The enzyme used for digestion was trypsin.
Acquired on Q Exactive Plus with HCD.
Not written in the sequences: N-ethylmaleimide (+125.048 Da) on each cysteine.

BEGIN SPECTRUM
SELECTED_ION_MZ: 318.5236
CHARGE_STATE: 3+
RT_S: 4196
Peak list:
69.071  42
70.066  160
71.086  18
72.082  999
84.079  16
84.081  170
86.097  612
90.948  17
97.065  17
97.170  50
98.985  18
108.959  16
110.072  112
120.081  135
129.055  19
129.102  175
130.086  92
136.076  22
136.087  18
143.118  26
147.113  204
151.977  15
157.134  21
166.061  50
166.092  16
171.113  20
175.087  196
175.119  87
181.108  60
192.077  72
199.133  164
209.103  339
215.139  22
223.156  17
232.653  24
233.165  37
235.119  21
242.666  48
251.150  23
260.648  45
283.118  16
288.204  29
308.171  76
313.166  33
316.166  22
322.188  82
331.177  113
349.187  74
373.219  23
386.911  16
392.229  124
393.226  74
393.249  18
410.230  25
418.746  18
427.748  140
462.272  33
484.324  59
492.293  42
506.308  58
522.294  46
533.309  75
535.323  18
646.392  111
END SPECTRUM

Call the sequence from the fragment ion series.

Precursor m/z 318.5236, charge 3+, neutral mass 952.549 Da.

Beginning at water plus a proton (19.018), read the y ions from the C-terminus:
y1 147.113: +128.095 = K
y ion 349.187: +202.074 = a gap that fits A + M, or D + S (order open)
y ion 462.272: +113.085 = L/I
y ion 533.309: +71.037 = A
y ion 646.392: +113.083 = L/I
MH+ minus the last y ion: 307.16 = residues not identified by this step

b-ion series, N-terminus onward, starting at 1.007 (a proton):
b2 171.113: +170.106 = a gap that fits A + V, or G + L/I (order open)
b3 308.171: +137.058 = H
b5 492.293: +184.122 = a gap that fits A + L/I (order open)
Last b ion to whole peptide (MH+, less water): 443.25 = residues not identified by this step

The steps fix [gap 170.106]HLAL[gap 202.074]K, where a mass stands for residues that they leave open. Each L may be isoleucine.

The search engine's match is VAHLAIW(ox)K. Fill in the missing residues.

The gap of 170.106 is VA, calculated 170.106.
The gap of 202.074 is W(ox), calculated 202.074.
Calculated mass 952.549 Da; observed 952.549 Da.

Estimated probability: 0.90
Peak annotations: V immonium 72.082, K-NH3 immonium 84.081, L/I immonium 86.097, H immonium 110.072, y1-H2O 129.102, y1-NH3 130.086, a2 143.118, y1 147.113, b2 171.113, int AH-CO 181.108, int AH 209.103, int HL-CO 223.156, int HL 251.150, b3 308.171, int IW(ox) 316.166, int AHL 322.188, y2-H2O 331.177, y2 349.187, y6 2+ 392.229, int AHLA 393.226, y7 2+ 427.748, y3 462.272, b5 492.293, y4 533.309, y5 646.392